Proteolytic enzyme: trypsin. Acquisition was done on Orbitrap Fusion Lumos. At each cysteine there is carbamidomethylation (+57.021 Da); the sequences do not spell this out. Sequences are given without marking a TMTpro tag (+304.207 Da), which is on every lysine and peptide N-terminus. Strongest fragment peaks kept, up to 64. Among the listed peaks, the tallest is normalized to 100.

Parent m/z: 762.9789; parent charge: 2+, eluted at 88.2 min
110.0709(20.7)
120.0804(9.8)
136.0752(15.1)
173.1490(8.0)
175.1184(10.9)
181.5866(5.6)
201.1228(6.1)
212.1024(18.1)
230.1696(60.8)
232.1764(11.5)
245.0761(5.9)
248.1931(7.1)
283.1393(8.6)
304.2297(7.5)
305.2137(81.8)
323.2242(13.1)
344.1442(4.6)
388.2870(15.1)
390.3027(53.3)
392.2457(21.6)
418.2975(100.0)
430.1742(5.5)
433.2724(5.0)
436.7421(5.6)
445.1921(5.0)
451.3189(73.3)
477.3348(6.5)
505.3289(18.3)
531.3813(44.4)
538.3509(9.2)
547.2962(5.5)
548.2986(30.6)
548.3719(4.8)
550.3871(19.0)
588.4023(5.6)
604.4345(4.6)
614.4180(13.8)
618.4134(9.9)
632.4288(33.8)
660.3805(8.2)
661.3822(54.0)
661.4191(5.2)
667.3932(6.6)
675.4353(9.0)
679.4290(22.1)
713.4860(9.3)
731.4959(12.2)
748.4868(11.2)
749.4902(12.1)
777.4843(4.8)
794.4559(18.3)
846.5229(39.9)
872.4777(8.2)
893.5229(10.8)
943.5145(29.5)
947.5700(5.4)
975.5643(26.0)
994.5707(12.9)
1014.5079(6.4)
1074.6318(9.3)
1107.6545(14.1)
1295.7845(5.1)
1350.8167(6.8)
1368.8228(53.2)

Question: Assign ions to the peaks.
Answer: int(TV) = 201.1228 | int(DE) = 245.0761 | intact tag = 305.2137 | int(VDE) = 344.1442 | a1 = 390.3027 | b1 = 418.2975 | int(TVDE) = 445.1921 | y1 = 451.3189 | b2 = 531.3813 | y2 = 550.3871 | a3 = 604.4345 | b3-H2O = 614.4180 | b3 = 632.4288 | y3-H2O = 661.4191 | y3 = 679.4290 | b4-H2O = 713.4860 | b4 = 731.4959 | y4 = 794.4559 | b5 = 846.5229 | y5 = 893.5229 | a6 = 947.5700 | b6 = 975.5643 | y6 = 994.5707 | b7 = 1074.6318 | y7 = 1107.6545

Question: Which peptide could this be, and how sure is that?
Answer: ILTVDEVK
How sure: secure, 99%
Close rivals: none in contention

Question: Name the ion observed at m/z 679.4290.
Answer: At m/z 679.4290 the ion is y3, which denotes the last 3 residues (EVK), charge 1+.

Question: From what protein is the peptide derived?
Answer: UDP-glucose:glycoprotein glucosyltransferase 1 (Uggt2, E9Q4X2), residues 560 to 567.

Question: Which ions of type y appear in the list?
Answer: y1, y2, y3, y4, y5, y6 and y7.